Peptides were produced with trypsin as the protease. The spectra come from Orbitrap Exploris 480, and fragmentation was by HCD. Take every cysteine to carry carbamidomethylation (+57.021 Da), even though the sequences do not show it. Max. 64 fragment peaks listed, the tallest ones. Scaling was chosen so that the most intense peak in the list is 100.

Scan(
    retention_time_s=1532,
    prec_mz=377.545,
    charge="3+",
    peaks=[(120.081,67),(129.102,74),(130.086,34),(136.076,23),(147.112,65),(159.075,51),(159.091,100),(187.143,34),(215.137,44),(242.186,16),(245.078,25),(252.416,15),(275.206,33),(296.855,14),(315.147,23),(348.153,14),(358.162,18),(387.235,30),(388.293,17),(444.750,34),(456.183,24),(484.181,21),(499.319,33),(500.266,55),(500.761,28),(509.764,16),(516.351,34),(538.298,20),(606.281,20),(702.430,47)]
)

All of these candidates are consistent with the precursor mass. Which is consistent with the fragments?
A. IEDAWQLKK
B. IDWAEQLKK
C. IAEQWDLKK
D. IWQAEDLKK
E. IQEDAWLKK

Result: A, IEDAWQLKK.

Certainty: very high
Fragment annotation: Imm-W 159.091, y1-H2O 129.102, y1 147.112, y8-H2O 2+ 500.266, y5 702.430, a2 215.137, y7 2+ 444.750, y4 516.351, y1-NH3 130.086, y2 275.206, y4-NH3 499.319, y6 2+ 387.235, y8-NH3 2+ 500.761, internal-ED 245.078, internal-WQ 315.147, b3 358.162, y3 388.293, internal-LK 242.186